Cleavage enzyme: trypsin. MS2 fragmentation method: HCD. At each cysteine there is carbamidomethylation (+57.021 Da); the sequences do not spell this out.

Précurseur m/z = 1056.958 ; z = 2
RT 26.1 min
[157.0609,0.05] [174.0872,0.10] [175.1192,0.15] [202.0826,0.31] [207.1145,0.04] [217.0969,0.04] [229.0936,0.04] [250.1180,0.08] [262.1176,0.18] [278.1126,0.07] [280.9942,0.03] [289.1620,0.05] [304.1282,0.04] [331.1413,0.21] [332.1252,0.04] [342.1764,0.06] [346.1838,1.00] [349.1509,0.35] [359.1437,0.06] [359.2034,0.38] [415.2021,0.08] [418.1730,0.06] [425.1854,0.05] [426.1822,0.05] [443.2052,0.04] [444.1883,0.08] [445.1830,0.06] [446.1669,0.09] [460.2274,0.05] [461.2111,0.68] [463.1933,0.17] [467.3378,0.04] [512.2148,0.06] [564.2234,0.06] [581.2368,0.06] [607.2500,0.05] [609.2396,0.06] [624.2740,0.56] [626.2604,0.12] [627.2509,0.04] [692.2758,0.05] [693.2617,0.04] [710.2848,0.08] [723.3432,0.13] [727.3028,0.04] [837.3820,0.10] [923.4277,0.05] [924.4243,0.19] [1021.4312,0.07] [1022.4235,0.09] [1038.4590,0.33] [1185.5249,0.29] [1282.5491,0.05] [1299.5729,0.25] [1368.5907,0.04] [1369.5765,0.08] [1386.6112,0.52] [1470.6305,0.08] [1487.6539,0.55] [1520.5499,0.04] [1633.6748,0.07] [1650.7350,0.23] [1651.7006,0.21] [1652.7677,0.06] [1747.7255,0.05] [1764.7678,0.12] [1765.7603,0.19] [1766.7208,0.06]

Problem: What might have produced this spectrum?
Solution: NSFNYTSNFNSNVYN(deam)GNR
Confidence: 98%

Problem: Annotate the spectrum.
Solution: 346.1838 [y3], 461.2111 [y4], 624.2740 [y5], 1487.6539 [y13], 1386.6112 [y12], 349.1509 [b3], 1038.4590 [y9], 202.0826 [b2], 1185.5249 [y10], 1299.5729 [y11], 331.1413 [b3-H2O], 1765.7603 [y15 isotope], 924.4243 [y8], 262.1176 [internal FN], 463.1933 [b4], 175.1192 [y1], 723.3432 [y6], 1764.7678 [y15], 626.2604 [b5], 174.0872 [a2], 837.3820 [y7], 446.1669 [b4-NH3], 1470.6305 [y13-NH3], 250.1180 [internal NY-CO], 710.2848 [b6-NH3], 444.1883 [y4-NH3], 1369.5765 [y12-NH3], 278.1126 [internal NY], 1021.4312 [y9-NH3], 1633.6748 [y14-NH3], 445.1830 [b4-H2O], 512.2148 [internal SFNY], 1747.7255 [y15-NH3], 607.2500 [y5-NH3], 425.1854 [internal FNY], 1282.5491 [y11-NH3], 289.1620 [y2], 1368.5907 [y12-H2O], 727.3028 [b6], 332.1252 [b3-NH3]